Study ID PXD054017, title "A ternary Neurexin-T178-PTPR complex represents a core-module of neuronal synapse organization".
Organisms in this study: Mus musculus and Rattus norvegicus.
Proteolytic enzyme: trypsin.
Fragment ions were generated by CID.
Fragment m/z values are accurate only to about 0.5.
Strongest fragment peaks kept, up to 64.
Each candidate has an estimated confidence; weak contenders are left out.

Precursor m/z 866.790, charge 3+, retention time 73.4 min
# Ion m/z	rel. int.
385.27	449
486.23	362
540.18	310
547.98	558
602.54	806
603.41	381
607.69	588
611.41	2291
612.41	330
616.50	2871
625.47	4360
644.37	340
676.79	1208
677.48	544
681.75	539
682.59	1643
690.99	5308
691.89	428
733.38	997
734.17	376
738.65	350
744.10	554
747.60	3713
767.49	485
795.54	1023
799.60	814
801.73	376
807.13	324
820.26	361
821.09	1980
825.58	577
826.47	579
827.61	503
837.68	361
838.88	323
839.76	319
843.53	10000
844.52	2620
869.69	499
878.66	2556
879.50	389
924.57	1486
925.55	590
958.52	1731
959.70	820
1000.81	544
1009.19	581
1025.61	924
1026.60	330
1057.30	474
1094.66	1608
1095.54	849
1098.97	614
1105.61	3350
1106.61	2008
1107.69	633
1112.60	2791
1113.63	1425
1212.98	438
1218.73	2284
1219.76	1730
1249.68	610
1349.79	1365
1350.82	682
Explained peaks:
mz,ion
385.27,y3
486.23,y4
616.50,b11-H2O(2+)
625.47,b11(2+)
690.99,b12(2+)
744.10,y12(2+)
747.60,b13(2+)
767.49,a7
795.54,b7
821.09,b14(2+)
825.58,y7-H2O
843.53,y7
844.52,y7 13C
878.66,b15(2+)
924.57,b8
925.55,b8 13C
958.52,y8
959.70,y8 13C
1025.61,b9
1026.60,b9 13C
1094.66,b10-H2O
1095.54,b10-H2O 13C
1105.61,y9
1106.61,y9 13C
1112.60,b10
1113.63,b10 13C
1218.73,y10
1219.76,y10 13C
1249.68,b11
1349.79,y11
1350.82,y11 13C
Matches:
#1 RQSPVNIETSHMIFDPFLTPLR | 99%
Molecular formula: C117H184N32O33S
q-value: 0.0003
Observed mass: 2597.348 Da
Order not shown by the fragments: R1-I7, P16-L18, P20-R22